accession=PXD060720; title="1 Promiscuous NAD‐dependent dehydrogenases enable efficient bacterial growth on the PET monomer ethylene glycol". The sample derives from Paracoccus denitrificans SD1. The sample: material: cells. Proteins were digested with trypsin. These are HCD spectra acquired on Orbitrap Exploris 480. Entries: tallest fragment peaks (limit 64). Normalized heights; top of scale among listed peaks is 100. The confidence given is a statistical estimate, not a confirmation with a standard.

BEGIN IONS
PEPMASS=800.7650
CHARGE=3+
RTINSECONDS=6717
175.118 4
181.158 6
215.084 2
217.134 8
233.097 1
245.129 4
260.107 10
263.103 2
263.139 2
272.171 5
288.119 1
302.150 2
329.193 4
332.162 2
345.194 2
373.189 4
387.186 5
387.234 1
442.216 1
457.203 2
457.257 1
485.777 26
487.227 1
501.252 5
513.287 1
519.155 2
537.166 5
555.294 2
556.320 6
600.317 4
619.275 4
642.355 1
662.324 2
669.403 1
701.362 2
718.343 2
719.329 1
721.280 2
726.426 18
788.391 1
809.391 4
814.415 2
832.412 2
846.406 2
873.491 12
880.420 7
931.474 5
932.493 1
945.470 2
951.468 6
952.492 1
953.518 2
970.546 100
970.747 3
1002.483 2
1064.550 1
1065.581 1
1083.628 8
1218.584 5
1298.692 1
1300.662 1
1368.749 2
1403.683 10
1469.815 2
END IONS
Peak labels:
| m/z | ion |
|---|---|
| 175.12 | y(1) +R |
| 272.17 | y(2) +P |
| 329.19 | y(3) +G |
| 457.26 | y(4) +Q |
| 556.32 | y(5) +V |
| 669.40 | y(6) +L |
| 726.43 | y(7) +G |
| 873.49 | y(8) +F |
| 970.55 | y(9) +P |
| 485.78 | y(9)++ |
| 1083.63 | y(10) +I |
| 1368.75 | y(13) +ADV |
| 1469.82 | y(14) +T |
| 260.11 | b(3) +GAM |
| 373.19 | b(4) +I |
| 501.25 | b(6) +GA |
| 600.32 | b(7) +V |
| 701.36 | b(8) +T |
| 832.41 | b(9) +M |
| 931.47 | b(10) +V |
| 1218.58 | b(13) +TAD |
| 953.52 | y(9)-NH3 |
| 345.19 | a(4) |
| 215.08 | internal TM-H2O |
| 217.13 | internal PF-CO |
| 233.10 | internal TM |
| 245.13 | internal PF |
| 288.12 | internal TAD |
| 302.15 | internal PFG |
| 332.16 | internal VTM |
| 387.19 | internal VTAD |
Putative peptide: GAMIGAVTMVTADVIPFGLVQGPR 99%
PTMs: none | Elemental formula: C107H178N28O30S2 | Precursor error: +1.1 ppm | Matched intensity: 75% | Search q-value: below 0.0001 | Protein match: Acyl-[acyl-carrier-protein]--UDP-N-acetylglucosamine O-acyltransferase (lpxA, A1B8X9) | Measured neutral mass: 2399.273 Da